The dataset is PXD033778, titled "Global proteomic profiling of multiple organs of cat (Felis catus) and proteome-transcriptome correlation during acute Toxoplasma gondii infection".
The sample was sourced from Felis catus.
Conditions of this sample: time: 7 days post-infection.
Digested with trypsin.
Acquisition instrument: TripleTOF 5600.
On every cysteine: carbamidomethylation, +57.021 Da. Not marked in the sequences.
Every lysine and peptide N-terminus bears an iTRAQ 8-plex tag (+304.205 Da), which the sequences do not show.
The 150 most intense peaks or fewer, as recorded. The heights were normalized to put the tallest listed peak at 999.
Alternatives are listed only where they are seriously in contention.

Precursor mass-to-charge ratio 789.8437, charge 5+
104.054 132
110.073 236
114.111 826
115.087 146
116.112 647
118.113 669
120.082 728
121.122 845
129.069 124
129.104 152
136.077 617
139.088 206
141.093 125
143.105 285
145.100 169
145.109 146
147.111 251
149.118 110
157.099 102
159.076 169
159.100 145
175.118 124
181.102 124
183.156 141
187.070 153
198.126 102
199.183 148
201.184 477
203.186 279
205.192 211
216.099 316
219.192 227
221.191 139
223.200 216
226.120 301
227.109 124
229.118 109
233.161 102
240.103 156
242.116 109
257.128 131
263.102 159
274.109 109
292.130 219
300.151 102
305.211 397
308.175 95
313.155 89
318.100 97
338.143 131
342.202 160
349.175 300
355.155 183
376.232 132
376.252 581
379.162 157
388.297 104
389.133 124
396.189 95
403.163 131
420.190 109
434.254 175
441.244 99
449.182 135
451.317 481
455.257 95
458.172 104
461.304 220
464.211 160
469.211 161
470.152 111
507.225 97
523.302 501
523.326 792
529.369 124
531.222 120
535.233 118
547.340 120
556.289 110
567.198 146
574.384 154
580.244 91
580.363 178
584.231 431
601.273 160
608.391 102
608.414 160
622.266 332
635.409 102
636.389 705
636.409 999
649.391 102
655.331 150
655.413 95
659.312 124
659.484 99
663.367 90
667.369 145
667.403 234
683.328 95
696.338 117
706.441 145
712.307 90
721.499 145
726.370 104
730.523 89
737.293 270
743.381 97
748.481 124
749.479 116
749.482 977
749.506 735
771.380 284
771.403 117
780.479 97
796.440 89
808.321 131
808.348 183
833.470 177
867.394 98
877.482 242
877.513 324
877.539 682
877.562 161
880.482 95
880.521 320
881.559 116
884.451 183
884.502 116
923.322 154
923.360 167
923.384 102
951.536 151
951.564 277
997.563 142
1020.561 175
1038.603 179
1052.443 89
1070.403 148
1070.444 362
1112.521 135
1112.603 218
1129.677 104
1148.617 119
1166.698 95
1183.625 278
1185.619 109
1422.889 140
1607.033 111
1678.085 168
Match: AFLLMASQYQQPQENDVAALLKPISEK
Probability correct: 0.99
Theoretical neutral mass: 3944.1849 Da; Precursor error: -0.7 ppm; Backbone bonds with an ion: 16 of 26; Taxon: Felis catus
Explained peaks: 451.317 = y1; 580.363 = y2; 667.403 = y3; 780.479 = y4; 877.539 = y5; 655.413 = y6(2+); 1422.889 = y7; 1607.033 = y9; 1678.085 = y10; 376.252 = b1; 523.326 = b2; 636.409 = b3; 749.482 = b4; 880.521 = b5; 951.564 = b6; 1038.603 = b7; 649.391 = y3-H2O; 608.414 = a3; 721.499 = a4; 379.162 = internal SQY; 420.190 = internal QYQ; 507.225 = internal SQYQ; 584.231 = internal PQEND; 659.484 = internal LLK; 104.054 = immonium M; 136.077 = immonium Y; 114.111 = tag reporter; 116.112 = tag reporter; 118.113 = tag reporter; 121.122 = tag reporter